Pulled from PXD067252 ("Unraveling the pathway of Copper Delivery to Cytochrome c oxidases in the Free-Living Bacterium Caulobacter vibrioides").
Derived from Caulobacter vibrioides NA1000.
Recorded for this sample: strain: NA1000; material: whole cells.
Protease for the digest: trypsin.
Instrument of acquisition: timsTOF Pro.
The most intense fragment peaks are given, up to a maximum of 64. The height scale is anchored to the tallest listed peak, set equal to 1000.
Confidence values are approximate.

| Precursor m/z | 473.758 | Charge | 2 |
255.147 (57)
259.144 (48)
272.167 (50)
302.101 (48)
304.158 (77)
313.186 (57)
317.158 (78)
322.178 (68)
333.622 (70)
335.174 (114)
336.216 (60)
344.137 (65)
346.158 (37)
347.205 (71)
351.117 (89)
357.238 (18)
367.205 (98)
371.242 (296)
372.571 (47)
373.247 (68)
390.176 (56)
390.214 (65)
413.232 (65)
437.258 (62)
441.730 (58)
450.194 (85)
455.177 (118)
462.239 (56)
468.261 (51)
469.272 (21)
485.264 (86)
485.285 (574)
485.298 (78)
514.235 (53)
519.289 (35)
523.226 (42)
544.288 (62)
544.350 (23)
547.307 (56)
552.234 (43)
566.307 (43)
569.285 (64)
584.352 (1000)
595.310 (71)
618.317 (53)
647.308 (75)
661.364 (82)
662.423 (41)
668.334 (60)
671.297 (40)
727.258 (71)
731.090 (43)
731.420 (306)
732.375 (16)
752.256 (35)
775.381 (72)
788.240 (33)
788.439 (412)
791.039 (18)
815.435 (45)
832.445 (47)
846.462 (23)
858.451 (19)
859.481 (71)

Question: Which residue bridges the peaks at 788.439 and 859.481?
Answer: gap=71.042; residue=alanine (A); residue mass=71.037

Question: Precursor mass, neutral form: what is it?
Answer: By the relation M = (m/z − 1.00728) × 2, M is 945.501 Da.

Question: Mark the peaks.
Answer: 272.167 y2, 371.242 y3, 485.285 y4, 584.352 y5, 731.420 y6, 788.439 y7, 859.481 y8, 462.239 b5, 255.147 y2-17, 468.261 y4-17, 313.186 VNV internal

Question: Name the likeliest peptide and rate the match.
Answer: SAGFVNVPR
ID confidence: very strong
Other contenders: n/a

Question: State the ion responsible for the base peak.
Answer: What appears at m/z 584.352 is y5, namely the last 5 residues (VNVPR), charge 1+.